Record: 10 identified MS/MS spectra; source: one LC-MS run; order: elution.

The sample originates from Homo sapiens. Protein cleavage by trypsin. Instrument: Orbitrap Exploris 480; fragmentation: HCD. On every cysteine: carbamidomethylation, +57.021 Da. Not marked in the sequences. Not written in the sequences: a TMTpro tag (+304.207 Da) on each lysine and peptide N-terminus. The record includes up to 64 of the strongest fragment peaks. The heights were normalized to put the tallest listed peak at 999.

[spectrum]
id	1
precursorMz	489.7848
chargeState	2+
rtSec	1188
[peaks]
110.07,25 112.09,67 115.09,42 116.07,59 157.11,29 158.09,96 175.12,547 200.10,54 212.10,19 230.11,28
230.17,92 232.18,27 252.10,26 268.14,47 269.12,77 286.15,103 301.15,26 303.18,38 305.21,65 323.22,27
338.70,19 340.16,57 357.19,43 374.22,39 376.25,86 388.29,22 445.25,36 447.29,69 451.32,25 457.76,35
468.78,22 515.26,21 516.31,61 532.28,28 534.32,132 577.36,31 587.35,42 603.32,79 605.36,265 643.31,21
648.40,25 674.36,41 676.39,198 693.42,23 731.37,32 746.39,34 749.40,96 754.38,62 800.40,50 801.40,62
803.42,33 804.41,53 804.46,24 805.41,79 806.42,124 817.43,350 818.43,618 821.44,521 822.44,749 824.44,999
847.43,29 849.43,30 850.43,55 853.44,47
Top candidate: AASAAQR
Posterior probability: 99%
Formula: C34[13C]7H72N12[15N]2O13
Bonds covered: 6 of 6
Protein match: Talin-1 (TLN1, Q9Y490)
Observed mass: 977.555 Da
Annotation: 175.12 (y1+); 605.36 (b4+); 676.39 (b5+); 534.32 (b3+); 286.15 (y2-NH3+); 158.09 (y1-NH3+); 376.25 (b1+); 603.32 (y6+); 447.29 (b2+); 112.09 (immonium R-NH3); 305.21 (tag ion); 516.31 (b3-H2O+); 357.19 (y3-NH3+); 587.35 (b4-H2O+); 374.22 (y3+); 303.18 (y2+); 445.25 (y4+); 577.36 (a4+); 157.11 (y1-H2O+); 532.28 (y5+); 230.11 (internal-ASA); 301.15 (internal-ASAA); 648.40 (a5+); 804.46 (b6+); 515.26 (y5-NH3+); 212.10 (internal-ASA-H2O)

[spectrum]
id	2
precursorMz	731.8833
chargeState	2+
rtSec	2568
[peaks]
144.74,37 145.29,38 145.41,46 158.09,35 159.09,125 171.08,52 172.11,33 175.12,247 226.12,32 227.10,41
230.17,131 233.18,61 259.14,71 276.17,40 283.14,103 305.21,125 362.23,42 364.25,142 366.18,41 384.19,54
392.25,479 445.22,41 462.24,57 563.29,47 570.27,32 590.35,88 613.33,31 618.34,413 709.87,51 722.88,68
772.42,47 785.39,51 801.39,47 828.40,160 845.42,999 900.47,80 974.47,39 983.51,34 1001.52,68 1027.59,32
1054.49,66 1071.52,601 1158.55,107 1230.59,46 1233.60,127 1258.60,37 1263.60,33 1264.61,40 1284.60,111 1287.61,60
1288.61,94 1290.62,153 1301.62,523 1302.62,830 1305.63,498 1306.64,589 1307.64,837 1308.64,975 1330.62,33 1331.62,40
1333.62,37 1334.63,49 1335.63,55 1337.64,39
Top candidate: SPEPGQTWTR
Posterior probability: 99%
Formula: C58[13C]7H100N16[15N]2O20
Bonds covered: 8 of 9
Protein match: Neuroblast differentiation-associated protein AHNAK (AHNAK, Q09666)
Observed mass: 1461.752 Da
Annotation: 845.42 (y7+); 1071.52 (y9+); 392.25 (b1+); 618.34 (b3+); 175.12 (y1+); 828.40 (y7-NH3+); 364.25 (a1+); 159.09 (immonium W); 305.21 (tag ion); 283.14 (internal-PGQ); 590.35 (a3+); 900.47 (b6+); 259.14 (y2-NH3+); 722.88 (parent-H2O++); 1001.52 (b7+); 1054.49 (y9-NH3+); 462.24 (y3+); 384.19 (internal-PGQT); 563.29 (y4+); 772.42 (b5+); 366.18 (y6-NH3++); 445.22 (y3-NH3+); 276.17 (y2+); 974.47 (y8+); 158.09 (y1-NH3+); 983.51 (b7-H2O+); 570.27 (internal-PGQTW)

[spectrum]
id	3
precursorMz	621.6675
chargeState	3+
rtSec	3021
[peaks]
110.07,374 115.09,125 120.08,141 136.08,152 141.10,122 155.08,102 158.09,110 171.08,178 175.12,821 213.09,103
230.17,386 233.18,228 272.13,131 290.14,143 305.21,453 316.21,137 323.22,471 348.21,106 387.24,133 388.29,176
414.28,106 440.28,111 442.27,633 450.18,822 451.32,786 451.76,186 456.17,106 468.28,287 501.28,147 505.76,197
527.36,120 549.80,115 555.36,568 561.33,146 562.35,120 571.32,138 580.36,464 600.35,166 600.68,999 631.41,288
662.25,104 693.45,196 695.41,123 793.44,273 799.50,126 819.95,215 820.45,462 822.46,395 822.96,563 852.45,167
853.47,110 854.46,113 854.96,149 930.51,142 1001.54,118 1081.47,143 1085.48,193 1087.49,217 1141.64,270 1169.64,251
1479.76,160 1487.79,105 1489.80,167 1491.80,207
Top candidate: HLPDNECIEK
Posterior probability: 99%
Formula: C68[13C]14H133N17[15N]4O25S
Bonds covered: 6 of 9
Protein match: Arginine--tRNA ligase, cytoplasmic (RARS1, P54136)
Observed mass: 1861.981 Da
Annotation: 451.32 (y1+); 442.27 (b1+); 555.36 (b2+); 580.36 (y2+); 305.21 (tag ion); 110.07 (immonium H); 505.76 (b6++); 693.45 (y3+); 562.35 (y2-H2O+); 527.36 (a2+); 853.47 (y4+); 414.28 (a1+); 456.17 (internal-PDNE)

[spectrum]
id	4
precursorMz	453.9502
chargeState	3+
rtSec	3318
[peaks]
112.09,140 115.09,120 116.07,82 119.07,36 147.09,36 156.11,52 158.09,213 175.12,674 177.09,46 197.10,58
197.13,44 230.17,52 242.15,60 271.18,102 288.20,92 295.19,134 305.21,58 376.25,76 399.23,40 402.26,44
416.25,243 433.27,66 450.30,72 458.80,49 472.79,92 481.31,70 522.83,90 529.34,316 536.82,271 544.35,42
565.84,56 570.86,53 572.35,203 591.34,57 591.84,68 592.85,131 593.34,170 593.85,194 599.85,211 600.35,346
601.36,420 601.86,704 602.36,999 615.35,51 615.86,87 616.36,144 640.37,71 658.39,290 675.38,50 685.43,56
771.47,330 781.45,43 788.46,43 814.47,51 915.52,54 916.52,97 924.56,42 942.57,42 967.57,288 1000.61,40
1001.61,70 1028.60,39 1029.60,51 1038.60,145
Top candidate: AGRLELQLR
Posterior probability: 99%
Formula: C53[13C]7H107N17[15N]2O16
Bonds covered: 8 of 8
Protein match: Growth arrest-specific protein 6 (GAS6, Q14393)
Observed mass: 1358.829 Da
Annotation: 175.12 (y1+); 771.47 (y6+); 529.34 (y4+); 658.39 (y5+); 967.57 (y8-NH3+); 536.82 (b7++); 158.09 (y1-NH3+); 572.35 (b3-NH3+); 112.09 (immonium R-NH3); 295.19 (b3++); 271.18 (y2-NH3+); 472.79 (b6++); 288.20 (y2+); 376.25 (b1+); 640.37 (y5-H2O+); 433.27 (b2+); 305.21 (tag ion); 685.43 (b4-NH3+); 814.47 (b5-NH3+); 399.23 (y3-NH3+)

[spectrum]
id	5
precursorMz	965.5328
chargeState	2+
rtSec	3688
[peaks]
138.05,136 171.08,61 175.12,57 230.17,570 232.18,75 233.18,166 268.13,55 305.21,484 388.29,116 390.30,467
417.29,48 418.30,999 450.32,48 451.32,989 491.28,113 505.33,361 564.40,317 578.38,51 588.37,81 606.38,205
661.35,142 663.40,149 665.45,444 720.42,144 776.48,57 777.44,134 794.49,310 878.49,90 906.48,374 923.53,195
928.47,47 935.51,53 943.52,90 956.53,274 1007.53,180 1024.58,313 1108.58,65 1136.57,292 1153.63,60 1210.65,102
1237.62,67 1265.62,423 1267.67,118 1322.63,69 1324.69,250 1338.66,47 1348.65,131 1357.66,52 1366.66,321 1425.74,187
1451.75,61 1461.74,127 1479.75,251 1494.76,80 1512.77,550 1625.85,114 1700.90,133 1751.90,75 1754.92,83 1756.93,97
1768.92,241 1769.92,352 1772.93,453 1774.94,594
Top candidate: ISTGGGETEETLK
Posterior probability: 99%
Formula: C70[13C]14H142N16[15N]4O30
Bonds covered: 12 of 12
Protein match: Periostin (POSTN, Q15063)
Observed mass: 1929.051 Da
Annotation: 418.30 (b1+); 451.32 (y1+); 1512.77 (y12+); 305.21 (tag ion); 390.30 (a1+); 665.45 (y3+); 1265.62 (b10+); 906.48 (b7+); 505.33 (b2+); 1366.66 (b11+); 564.40 (y2+); 1024.58 (y6+); 794.49 (y4+); 1136.57 (b9+); 956.53 (parent-H2O++); 1479.75 (b12+); 1324.69 (y10+); 606.38 (b3+); 923.53 (y5+); 1425.74 (y11+); 1007.53 (b8+); 663.40 (b4+); 720.42 (b5+); 777.44 (b6+); 1348.65 (b11-H2O+); 1461.74 (b12-H2O+); 1267.67 (y9+); 1210.65 (y8+); 878.49 (a7+); 588.37 (b3-H2O+); 1494.76 (y12-H2O+); 1237.62 (a10+); 1108.58 (a9+); 1451.75 (a12+); 1153.63 (y7+); 776.48 (y4-H2O+); 578.38 (a3+); 1338.66 (a11+)

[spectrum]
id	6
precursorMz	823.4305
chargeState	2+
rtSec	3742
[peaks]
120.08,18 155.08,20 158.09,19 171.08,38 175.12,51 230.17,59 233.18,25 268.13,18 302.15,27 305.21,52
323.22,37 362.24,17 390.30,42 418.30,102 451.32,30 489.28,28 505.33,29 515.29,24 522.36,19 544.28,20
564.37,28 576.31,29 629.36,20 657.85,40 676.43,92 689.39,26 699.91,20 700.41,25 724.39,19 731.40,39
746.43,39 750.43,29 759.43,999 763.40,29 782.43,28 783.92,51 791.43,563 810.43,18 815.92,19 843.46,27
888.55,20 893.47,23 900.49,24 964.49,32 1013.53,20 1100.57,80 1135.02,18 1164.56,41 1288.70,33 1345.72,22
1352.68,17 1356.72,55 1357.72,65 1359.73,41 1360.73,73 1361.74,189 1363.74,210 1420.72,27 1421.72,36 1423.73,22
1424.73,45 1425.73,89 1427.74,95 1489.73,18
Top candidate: LSSM[+15.9949]AM[+15.9949]ISGLSGR
Posterior probability: 90%
Formula: C61[13C]7H121N17[15N]2O23S2
Bonds covered: 7 of 12
Protein match: Myosin light chain kinase, smooth muscle (MYLK, Q15746)
Observed mass: 1644.846 Da
Annotation: 791.43 (parent-CH4SO++); 418.30 (b1+); 305.21 (tag ion); 175.12 (y1+); 390.30 (a1+); 1164.56 (y12-CH4SO+); 505.33 (b2+); 576.31 (y6+); 564.37 (a3+); 489.28 (y5+); 843.46 (y9-CH4SO+); 302.15 (y3-NH3+); 689.39 (y7+); 893.47 (b6-CH4SO+); 158.09 (y1-NH3+); 810.43 (b5+)

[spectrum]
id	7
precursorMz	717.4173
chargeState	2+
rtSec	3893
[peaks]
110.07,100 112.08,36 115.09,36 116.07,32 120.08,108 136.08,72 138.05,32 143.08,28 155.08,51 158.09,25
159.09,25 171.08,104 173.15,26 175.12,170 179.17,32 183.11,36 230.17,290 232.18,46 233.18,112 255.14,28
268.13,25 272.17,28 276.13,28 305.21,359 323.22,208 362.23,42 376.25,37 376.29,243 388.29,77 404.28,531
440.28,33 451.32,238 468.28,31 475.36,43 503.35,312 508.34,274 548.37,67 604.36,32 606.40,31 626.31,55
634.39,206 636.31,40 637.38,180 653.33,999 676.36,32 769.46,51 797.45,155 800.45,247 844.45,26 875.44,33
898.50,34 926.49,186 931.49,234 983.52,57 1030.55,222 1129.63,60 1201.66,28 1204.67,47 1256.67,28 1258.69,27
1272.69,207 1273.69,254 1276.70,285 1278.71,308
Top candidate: VVMYEGK
Posterior probability: 99%
Formula: C53[13C]14H110N10[15N]4O17S
Bonds covered: 6 of 6
Protein match: Thrombospondin-1 (THBS1, P07996)
Observed mass: 1432.820 Da
Annotation: 404.28 (b1+); 305.21 (tag ion); 503.35 (b2+); 508.34 (y2+); 800.45 (y4+); 376.29 (a1+); 451.32 (y1+); 931.49 (y5+); 1030.55 (y6+); 634.39 (b3+); 926.49 (b5+); 637.38 (y3+); 797.45 (b4+); 136.08 (immonium Y); 983.52 (b6+); 769.46 (a4+); 475.36 (a2+); 898.50 (a5+); 606.40 (a3+)

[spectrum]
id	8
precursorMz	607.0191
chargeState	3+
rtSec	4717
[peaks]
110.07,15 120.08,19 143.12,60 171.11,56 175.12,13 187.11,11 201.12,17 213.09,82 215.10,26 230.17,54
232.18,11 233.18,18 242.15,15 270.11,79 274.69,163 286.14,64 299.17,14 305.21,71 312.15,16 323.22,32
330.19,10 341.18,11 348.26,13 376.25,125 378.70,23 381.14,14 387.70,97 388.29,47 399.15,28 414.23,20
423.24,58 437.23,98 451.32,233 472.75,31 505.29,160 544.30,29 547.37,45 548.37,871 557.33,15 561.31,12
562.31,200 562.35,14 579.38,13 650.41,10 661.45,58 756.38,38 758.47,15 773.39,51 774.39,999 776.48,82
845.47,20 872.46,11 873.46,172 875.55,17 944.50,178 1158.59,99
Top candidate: AEGPDVAVDLPK
Posterior probability: 99%
Formula: C69[13C]14H137N15[15N]4O25
Bonds covered: 10 of 11
Protein match: Neuroblast differentiation-associated protein AHNAK (AHNAK, Q09666)
Observed mass: 1818.035 Da
Annotation: 774.39 (b5+); 548.37 (y2+); 451.32 (y1+); 562.31 (b3+); 944.50 (b7+); 873.46 (b6+); 274.69 (y2++); 505.29 (b2+); 376.25 (b1+); 1158.59 (b9+); 213.09 (internal-PD); 776.48 (y4+); 270.11 (internal-GPD); 305.21 (tag ion); 286.14 (internal-DVA); 143.12 (internal-VA-CO); 661.45 (y3+); 171.11 (internal-VA); 756.38 (b5-H2O+); 544.30 (b3-H2O+); 399.15 (internal-EGPD); 215.10 (internal-DV); 845.47 (a6+); 875.55 (y5+); 312.15 (internal-PDV); 758.47 (y4-H2O+); 348.26 (a1+); 187.11 (internal-DV-CO)

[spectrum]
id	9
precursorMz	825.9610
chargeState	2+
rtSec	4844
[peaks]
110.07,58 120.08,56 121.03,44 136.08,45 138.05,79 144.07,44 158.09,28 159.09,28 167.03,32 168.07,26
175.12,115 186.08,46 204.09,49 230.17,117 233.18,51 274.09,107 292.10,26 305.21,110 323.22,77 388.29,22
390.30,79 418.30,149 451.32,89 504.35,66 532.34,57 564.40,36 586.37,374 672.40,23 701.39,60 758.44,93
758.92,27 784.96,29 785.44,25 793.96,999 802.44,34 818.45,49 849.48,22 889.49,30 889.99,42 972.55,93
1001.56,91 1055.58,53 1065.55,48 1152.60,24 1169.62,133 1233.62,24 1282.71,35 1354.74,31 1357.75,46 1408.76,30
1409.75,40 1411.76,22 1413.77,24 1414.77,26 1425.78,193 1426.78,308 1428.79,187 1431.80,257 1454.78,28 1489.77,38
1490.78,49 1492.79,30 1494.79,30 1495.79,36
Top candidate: LNM[+15.9949]GITDLQGLR
Posterior probability: 99%
Formula: C64[13C]7H124N18[15N]2O22S
Bonds covered: 7 of 11
Observed mass: 1649.907 Da
Annotation: 793.96 (parent-CH4SO++); 586.37 (y5+); 418.30 (b1+); 1169.62 (y11-CH4SO+); 175.12 (y1+); 305.21 (tag ion); 972.55 (y9+); 1001.56 (b7-CH4SO+); 390.30 (a1+); 504.35 (a2+); 701.39 (y6+); 532.34 (b2+); 1055.58 (y10-CH4SO+); 1065.55 (b7+); 802.44 (y7+); 158.09 (y1-NH3+); 1233.62 (y11+); 672.40 (b4-CH4SO+); 849.48 (b5+)

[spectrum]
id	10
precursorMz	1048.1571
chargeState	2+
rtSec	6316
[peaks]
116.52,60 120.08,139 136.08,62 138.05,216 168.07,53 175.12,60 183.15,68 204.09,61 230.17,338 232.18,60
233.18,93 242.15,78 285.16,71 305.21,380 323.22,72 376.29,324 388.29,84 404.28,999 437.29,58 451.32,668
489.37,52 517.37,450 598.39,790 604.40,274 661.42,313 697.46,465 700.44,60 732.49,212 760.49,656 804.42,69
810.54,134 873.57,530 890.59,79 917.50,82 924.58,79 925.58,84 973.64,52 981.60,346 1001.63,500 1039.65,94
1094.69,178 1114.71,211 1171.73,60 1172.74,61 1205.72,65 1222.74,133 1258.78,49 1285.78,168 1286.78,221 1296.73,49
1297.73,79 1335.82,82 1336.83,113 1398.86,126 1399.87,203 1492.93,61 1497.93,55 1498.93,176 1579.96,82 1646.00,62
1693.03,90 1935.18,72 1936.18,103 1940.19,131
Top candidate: VISGVLQLGNIVFK
Posterior probability: 99%
Formula: C86[13C]14H169N19[15N]4O24
Bonds covered: 13 of 13
Protein match: Myosin-9 (MYH9, P35579)
Observed mass: 2094.300 Da
Annotation: 404.28 (b1+); 598.39 (y2+); 451.32 (y1+); 760.49 (b5+); 873.57 (b6+); 1001.63 (b7+); 697.46 (y3+); 517.37 (b2+); 305.21 (tag ion); 981.60 (y6+); 376.29 (a1+); 661.42 (b4+); 604.40 (b3+); 1286.78 (b10+ 13C); 732.49 (a5+); 1114.71 (b8+); 1399.87 (b11+ 13C); 1094.69 (y7+); 1285.78 (b10+); 120.08 (immonium F); 810.54 (y4+); 1222.74 (y8+); 1398.86 (b11+); 1336.83 (y9+ 13C); 1039.65 (parent-NH3++); 925.58 (y5+ 13C); 1335.82 (y9+); 924.58 (y5+); 242.15 (internal-LQ); 285.16 (internal-LGN); 1205.72 (y8-NH3+); 1172.74 (b9+ 13C); 1171.73 (b9+); 1497.93 (b12+); 489.37 (a2+); 973.64 (a7+)